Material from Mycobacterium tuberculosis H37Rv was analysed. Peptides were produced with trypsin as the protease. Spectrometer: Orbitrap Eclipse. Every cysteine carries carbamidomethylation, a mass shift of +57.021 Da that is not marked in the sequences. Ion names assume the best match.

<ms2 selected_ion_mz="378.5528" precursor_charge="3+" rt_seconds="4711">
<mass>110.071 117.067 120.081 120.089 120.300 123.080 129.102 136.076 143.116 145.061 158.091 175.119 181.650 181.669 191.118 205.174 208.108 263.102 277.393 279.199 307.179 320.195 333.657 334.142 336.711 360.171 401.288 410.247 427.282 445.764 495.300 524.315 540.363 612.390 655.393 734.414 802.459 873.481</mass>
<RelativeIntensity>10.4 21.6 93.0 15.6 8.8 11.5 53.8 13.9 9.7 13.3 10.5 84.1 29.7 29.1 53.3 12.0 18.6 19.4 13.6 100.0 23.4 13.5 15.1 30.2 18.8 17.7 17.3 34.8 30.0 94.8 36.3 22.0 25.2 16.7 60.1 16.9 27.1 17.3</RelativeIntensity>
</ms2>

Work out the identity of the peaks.
y1 +R at 175.119; y4^2 +ILR at 279.199; y5^2 +D at 336.711; y6^2 +F at 410.247; y7^2 +A at 445.764; y8^2 +V at 495.300; b2 +SG at 145.061; y1-17 at 158.091; y3-17 at 427.282; y4-17 at 540.363; y5-17 at 655.393; y6-17 at 802.459; a2 at 117.067; internal FD at 263.102; internal AFD at 334.142; imm. F at 120.081

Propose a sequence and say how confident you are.
SGVAFDILRR
Confidence: near certain
Competing matches: none

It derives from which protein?
Cysteine--tRNA ligase (cysS, P9WFW1), residues 48 to 57.

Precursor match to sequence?
Referenced to the computed m/z of 378.5524, the error is +1.1 ppm.